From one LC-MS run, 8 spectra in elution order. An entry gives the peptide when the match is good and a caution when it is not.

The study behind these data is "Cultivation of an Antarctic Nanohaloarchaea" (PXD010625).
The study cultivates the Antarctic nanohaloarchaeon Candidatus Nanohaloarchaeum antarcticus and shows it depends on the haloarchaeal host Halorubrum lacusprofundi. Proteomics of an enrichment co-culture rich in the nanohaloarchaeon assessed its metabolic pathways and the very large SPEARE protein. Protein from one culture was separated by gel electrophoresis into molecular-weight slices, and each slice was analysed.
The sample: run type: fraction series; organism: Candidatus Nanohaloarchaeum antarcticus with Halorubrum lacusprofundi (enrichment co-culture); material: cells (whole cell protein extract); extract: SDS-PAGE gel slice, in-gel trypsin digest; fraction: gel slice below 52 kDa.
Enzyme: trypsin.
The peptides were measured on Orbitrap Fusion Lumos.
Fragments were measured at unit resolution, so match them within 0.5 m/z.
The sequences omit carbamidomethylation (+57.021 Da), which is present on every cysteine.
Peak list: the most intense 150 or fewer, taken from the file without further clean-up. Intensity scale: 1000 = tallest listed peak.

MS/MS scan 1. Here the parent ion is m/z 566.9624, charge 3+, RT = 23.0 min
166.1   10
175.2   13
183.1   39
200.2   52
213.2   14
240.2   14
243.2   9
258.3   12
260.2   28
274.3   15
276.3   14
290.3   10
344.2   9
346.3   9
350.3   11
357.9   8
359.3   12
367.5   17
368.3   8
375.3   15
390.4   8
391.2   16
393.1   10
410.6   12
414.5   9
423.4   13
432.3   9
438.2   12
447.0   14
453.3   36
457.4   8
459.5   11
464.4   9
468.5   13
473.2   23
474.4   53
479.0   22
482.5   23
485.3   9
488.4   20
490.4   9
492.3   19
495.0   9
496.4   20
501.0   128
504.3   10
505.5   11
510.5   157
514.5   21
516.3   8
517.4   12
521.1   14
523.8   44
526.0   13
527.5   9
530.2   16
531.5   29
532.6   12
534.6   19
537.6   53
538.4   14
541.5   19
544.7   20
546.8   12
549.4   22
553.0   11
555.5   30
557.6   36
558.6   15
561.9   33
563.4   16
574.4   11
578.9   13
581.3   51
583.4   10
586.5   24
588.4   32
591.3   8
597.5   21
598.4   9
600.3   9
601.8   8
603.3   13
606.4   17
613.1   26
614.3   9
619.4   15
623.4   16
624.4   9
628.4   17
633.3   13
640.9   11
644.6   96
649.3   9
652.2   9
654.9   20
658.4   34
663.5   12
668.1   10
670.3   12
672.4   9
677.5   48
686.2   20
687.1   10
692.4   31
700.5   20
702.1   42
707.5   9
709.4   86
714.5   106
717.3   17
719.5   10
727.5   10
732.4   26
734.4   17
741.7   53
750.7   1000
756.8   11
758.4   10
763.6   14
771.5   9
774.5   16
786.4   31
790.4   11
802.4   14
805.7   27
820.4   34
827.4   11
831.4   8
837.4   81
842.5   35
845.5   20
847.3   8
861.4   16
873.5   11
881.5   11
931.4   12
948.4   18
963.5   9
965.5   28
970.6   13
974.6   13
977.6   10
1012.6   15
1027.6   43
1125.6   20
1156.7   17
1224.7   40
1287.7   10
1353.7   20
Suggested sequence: AQPDMEGKKPEIVEK [99%]
Share of listed intensity explained: 37%; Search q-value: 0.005; Measured neutral mass: 1697.865 Da
Peak annotations: 714.5 = y6 | 842.5 = y7 | 1027.6 = y9 | 514.5 = y9++ | 644.6 = y11++ | 702.1 = y12++ | 750.7 = y13++ | 501.0 = y13+++ | 200.2 = b2 | 183.1 = b2-NH3

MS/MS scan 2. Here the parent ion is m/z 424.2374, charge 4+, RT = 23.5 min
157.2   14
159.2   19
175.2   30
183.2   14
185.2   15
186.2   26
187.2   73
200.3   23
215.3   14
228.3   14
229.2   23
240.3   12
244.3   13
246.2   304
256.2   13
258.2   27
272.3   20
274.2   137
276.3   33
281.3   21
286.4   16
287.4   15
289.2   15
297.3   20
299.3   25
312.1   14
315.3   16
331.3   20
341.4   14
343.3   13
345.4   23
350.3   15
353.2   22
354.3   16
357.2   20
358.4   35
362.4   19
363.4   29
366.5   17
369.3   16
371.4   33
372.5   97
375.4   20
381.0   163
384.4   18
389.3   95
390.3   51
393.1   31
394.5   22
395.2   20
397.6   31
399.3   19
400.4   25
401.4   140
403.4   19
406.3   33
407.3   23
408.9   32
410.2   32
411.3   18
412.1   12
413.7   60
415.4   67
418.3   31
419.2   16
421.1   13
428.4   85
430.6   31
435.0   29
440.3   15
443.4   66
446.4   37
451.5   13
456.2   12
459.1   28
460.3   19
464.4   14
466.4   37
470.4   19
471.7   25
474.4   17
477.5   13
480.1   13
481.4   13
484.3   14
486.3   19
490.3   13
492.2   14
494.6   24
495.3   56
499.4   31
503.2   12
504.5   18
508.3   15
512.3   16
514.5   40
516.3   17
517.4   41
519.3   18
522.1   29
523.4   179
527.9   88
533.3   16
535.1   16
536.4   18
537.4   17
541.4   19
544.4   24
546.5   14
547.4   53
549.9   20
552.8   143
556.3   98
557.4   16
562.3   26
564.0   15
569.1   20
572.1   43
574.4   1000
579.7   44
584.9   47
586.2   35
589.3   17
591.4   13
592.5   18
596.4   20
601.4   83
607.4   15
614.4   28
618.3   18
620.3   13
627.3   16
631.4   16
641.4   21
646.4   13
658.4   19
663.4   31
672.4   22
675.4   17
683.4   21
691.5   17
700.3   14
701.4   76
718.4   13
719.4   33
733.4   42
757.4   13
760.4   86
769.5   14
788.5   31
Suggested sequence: no confident match
Measured neutral mass: 1692.920 Da

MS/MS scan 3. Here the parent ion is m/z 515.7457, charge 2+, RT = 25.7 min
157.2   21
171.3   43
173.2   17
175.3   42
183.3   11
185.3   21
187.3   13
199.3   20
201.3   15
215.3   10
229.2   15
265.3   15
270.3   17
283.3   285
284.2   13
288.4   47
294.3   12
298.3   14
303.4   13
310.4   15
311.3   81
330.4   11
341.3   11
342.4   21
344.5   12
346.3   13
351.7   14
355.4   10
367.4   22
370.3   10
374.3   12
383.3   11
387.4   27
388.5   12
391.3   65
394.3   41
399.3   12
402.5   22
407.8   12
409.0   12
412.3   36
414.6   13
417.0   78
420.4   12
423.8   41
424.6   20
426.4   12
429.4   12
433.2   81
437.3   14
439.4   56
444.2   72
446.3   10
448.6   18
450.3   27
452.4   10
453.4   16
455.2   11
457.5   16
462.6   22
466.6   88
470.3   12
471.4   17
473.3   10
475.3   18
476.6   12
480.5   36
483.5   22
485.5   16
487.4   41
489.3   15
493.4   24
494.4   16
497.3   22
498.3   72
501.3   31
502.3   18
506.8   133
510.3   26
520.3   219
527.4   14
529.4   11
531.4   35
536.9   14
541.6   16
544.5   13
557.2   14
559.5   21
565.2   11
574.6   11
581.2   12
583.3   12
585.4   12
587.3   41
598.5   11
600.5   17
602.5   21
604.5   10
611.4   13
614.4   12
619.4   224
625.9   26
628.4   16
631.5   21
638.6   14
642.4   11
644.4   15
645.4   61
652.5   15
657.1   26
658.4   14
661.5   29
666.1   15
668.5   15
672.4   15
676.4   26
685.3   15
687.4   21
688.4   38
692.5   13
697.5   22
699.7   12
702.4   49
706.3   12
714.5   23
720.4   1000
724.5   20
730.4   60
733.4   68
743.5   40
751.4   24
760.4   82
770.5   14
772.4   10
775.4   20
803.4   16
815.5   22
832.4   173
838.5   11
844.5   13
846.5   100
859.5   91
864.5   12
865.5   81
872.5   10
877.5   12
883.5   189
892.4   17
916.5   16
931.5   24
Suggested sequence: FYTVESER [95%]
Share of listed intensity explained: 45%; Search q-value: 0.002; Measured neutral mass: 1029.477 Da
Peak annotations: 175.3 = y1 | 391.3 = y3 | 520.3 = y4 | 619.4 = y5 | 720.4 = y6 | 883.5 = y7 | 311.3 = b2 | 412.3 = b3 | 157.2 = y1-H2O | 702.4 = y6-H2O | 865.5 = y7-H2O | 433.2 = y7-H2O++ | 394.3 = b3-H2O | 283.3 = a2 | 506.8 = prec-H2O++

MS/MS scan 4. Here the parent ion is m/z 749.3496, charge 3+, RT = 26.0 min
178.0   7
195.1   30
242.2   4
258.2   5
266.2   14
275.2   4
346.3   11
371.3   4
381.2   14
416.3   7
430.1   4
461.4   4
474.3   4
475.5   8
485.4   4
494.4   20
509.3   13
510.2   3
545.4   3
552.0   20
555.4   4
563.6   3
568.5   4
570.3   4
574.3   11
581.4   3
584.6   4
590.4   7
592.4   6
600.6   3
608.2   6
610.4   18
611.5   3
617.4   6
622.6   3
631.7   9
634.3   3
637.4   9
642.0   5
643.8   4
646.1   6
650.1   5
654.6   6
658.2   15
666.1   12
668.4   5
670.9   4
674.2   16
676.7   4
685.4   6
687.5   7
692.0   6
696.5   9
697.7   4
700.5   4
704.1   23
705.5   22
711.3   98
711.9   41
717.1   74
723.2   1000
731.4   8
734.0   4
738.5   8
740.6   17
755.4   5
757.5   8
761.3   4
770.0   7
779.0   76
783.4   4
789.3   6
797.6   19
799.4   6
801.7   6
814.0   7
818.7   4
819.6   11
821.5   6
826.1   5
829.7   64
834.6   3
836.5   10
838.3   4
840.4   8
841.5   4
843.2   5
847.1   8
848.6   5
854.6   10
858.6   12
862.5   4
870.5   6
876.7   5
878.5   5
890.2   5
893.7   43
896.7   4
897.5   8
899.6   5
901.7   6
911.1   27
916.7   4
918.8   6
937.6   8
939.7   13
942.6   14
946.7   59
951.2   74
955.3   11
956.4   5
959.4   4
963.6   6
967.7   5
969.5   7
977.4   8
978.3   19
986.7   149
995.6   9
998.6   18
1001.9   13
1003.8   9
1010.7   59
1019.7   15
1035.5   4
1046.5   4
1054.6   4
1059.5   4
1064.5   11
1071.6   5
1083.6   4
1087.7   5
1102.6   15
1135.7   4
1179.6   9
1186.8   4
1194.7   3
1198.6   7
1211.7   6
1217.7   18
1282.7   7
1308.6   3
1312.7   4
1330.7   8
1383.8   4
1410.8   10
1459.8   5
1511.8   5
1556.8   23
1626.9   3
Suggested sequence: unknown
Measured neutral mass: 2245.027 Da

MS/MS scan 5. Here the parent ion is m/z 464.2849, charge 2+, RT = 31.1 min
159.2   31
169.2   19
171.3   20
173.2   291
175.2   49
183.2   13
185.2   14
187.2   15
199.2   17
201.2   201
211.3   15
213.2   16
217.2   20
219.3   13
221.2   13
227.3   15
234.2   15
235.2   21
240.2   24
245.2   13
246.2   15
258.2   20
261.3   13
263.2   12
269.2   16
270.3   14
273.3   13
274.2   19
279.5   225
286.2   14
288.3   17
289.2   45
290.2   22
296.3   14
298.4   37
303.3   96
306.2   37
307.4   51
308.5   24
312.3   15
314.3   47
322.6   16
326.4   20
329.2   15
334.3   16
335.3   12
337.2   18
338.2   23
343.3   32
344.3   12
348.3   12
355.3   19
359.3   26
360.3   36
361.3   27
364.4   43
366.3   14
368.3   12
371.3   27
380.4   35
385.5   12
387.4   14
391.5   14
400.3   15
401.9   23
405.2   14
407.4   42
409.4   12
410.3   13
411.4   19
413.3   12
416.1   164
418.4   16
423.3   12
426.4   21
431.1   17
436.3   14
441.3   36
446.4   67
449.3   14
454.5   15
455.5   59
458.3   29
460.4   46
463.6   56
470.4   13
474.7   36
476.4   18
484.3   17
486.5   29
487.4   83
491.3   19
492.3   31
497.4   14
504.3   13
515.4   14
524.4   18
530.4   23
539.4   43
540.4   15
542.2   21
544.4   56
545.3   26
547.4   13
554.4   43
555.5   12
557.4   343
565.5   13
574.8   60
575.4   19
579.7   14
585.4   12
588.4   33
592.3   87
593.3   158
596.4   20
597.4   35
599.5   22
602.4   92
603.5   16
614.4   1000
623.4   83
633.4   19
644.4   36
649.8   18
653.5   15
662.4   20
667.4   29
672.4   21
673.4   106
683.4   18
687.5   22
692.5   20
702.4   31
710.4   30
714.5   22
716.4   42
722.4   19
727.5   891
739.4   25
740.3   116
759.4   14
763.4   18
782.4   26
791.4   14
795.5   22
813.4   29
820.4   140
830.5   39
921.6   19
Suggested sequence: SLLGPTALR [98%]
Share of listed intensity explained: 46%; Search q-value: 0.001; Measured neutral mass: 926.555 Da
Peak annotations: 175.2 = y1 | 359.3 = y3 | 460.4 = y4 | 557.4 = y5 | 279.5 = y5++ | 614.4 = y6 | 727.5 = y7 | 201.2 = b2 | 314.3 = b3 | 371.3 = b4 | 539.4 = y5-H2O | 596.4 = y6-H2O | 597.4 = y6-NH3 | 710.4 = y7-NH3 | 173.2 = a2 | 343.3 = a4

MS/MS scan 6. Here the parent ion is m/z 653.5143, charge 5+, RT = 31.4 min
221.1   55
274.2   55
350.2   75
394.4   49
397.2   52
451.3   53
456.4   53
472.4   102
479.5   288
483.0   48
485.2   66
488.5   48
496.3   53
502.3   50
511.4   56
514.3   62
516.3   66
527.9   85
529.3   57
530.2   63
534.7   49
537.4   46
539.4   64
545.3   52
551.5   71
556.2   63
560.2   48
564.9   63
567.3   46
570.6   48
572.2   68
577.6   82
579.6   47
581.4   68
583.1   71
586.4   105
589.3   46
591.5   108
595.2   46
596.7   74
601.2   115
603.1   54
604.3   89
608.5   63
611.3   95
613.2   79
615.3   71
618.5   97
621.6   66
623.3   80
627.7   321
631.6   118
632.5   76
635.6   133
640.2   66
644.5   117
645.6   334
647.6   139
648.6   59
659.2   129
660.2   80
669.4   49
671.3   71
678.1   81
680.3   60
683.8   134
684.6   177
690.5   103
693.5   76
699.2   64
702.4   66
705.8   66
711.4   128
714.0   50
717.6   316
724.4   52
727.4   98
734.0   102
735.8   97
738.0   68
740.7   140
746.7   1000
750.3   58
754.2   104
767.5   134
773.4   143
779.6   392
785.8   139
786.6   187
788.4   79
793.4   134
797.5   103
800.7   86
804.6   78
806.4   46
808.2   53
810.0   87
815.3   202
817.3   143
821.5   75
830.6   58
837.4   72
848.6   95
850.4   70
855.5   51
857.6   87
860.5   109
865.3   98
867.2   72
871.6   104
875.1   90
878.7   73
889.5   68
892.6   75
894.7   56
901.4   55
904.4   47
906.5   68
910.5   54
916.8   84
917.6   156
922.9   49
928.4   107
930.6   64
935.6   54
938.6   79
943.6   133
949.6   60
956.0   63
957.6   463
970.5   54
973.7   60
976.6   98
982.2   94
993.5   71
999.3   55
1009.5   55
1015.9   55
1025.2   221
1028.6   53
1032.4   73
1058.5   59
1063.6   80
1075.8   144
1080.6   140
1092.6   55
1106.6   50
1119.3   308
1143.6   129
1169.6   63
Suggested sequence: unassigned
Measured neutral mass: 3262.535 Da

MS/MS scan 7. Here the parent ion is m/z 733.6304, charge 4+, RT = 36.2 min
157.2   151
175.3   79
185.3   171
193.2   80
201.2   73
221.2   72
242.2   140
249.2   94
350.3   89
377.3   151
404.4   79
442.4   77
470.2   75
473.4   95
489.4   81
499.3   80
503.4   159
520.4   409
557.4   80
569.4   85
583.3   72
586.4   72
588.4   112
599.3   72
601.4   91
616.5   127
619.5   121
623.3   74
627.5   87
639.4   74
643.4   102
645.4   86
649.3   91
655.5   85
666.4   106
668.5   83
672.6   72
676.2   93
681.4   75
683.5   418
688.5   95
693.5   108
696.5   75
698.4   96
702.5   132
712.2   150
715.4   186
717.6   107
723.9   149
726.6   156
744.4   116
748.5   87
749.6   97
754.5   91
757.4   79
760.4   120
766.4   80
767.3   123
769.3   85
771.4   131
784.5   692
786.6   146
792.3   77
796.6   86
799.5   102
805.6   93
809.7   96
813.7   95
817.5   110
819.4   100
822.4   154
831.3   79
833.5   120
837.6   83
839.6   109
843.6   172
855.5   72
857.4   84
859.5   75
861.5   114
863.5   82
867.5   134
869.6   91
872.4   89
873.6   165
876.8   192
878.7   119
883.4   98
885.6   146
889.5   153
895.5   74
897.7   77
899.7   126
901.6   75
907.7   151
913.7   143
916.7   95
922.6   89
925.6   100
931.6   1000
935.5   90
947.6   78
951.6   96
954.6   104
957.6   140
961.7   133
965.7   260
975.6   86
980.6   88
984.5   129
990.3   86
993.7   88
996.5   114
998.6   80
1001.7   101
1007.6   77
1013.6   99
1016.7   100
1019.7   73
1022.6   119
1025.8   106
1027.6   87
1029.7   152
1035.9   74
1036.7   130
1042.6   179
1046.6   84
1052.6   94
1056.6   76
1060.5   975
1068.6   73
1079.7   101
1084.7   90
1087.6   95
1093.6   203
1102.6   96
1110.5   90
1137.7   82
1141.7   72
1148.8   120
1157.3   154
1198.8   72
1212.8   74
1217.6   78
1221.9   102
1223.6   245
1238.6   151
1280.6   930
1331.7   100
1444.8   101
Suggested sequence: M(+15.99)TQIEELEGQIAKLNDTQEQLVEKK [99%]
Share of listed intensity explained: 13%; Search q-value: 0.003; Measured neutral mass: 2930.492 Da
Peak annotations: 404.4 = y3 | 503.4 = y4 | 616.5 = y5 | 873.6 = y7 | 1001.7 = y8 | 1102.6 = y9 | 1217.6 = y10 | 1331.7 = y11 | 1444.8 = y12 | 822.4 = y14++ | 1157.3 = y20++ | 1221.9 = y21++ | 249.2 = b2 | 377.3 = b3 | 619.5 = b5 | 748.5 = b6 | 861.5 = b7 | 726.6 = y6-H2O | 855.5 = y7-H2O | 1212.8 = y21-H2O++ | 601.4 = b5-H2O | 221.2 = a2 | 744.4 = y6 or b13++

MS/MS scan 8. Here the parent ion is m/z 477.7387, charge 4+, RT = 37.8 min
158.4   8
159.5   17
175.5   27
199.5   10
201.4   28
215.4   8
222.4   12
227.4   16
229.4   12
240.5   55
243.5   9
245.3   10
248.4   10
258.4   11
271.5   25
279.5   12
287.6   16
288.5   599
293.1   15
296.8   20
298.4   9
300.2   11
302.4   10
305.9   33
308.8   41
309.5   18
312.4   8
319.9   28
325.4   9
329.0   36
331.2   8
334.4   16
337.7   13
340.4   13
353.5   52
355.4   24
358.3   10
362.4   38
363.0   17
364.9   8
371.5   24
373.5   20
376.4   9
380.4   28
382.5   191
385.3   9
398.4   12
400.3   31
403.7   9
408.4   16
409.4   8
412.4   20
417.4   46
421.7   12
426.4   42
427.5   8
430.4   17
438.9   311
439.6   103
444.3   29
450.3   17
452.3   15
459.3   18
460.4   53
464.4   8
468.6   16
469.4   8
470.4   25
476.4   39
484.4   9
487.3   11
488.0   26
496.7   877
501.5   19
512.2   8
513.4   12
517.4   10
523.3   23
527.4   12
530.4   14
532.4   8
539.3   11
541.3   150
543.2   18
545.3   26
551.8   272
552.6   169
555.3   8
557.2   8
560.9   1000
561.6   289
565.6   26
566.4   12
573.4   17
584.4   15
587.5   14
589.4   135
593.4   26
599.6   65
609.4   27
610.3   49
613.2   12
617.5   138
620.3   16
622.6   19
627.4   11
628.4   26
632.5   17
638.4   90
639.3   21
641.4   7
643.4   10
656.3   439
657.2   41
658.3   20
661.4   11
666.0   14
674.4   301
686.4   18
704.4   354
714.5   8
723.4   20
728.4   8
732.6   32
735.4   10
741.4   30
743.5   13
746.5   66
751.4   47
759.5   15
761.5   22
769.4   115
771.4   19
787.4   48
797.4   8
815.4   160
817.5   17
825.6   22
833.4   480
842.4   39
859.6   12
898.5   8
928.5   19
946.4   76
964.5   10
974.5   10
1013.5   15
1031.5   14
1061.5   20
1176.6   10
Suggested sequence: GTIGDMMQKLSGQLSDAR [80%]
Measured neutral mass: 1906.926 Da
Peak annotations: 561.6 = y5 | 746.5 = y7 | 833.4 = y8 | 946.4 = y9 | 444.3 = b5 | 610.3 = b12++ | 674.4 = b13++ | 815.4 = y8-H2O | 439.6 = y12-H2O+++ or y12-NH3+++